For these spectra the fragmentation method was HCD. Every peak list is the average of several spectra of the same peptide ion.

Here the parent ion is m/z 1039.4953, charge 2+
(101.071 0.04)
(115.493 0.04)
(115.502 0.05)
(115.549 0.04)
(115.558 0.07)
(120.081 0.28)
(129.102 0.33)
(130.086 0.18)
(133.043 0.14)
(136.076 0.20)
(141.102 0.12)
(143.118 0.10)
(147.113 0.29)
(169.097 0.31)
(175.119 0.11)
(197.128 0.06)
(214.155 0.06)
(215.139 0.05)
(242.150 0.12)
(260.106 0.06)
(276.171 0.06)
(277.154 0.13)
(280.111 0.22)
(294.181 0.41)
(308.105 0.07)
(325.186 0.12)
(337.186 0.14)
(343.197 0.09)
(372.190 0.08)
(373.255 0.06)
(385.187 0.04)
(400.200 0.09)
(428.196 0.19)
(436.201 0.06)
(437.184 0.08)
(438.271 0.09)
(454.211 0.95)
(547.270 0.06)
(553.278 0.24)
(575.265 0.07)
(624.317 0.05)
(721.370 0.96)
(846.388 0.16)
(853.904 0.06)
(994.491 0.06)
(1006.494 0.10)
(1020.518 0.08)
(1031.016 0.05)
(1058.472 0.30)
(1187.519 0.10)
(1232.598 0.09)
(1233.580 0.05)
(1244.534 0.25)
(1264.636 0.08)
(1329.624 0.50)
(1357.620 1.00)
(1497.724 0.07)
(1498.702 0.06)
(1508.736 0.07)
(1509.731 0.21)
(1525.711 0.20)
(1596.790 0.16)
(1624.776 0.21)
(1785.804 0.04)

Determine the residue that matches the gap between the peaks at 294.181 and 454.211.
A gap of 160.030 fits cysteine (C) with carbamidomethylation, residue mass 160.031.

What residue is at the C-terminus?
It is lysine (K).

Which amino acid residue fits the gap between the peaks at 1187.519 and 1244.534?
Taking the difference yields 57.015, in agreement with glycine (G), residue mass 57.021.

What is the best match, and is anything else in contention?
E(pyro)FIC(cam)TGRPDEGIPAVC(cam)FK (very strong)

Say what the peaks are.
1357.620 [b12], 721.370 [y6], 454.211 [y3], 1329.624 [a12], 294.181 [y2], 129.102 [y1-H2O], 169.097 [PA internal], 1058.472 [b9], 147.113 [y1], 120.081 [imm. F], 1244.534 [b11], 553.278 [y4], 280.111 [C(cam)F-CO internal], 1624.776 [b15], 1525.711 [b14], 428.196 [PAVC(cam) internal], 130.086 [y1-NH3], 846.388 [b7], 1596.790 [a15], 133.043 [imm. C(cam)], 277.154 [y2-NH3], 141.102 [PA-CO internal], 1187.519 [b10], 1232.598 [y11], 1020.518 [y9], 437.184 [y3-NH3], 372.190 [b3], 308.105 [C(cam)F internal], 575.265 [PAVC(cam)F internal], 1497.724 [a14], 260.106 [VC(cam) internal], 276.171 [y2-H2O], 436.201 [y3-H2O], 853.904 [y15^2+], 624.317 [y5]

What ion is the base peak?
Peak m/z 1357.620 -> b12: the first 12 residues (EFICTGRPDEGI), charge 1+.

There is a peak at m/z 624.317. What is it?
m/z 624.317 is labelled y5, which refers to the last 5 residues (AVCFK), charge 1+.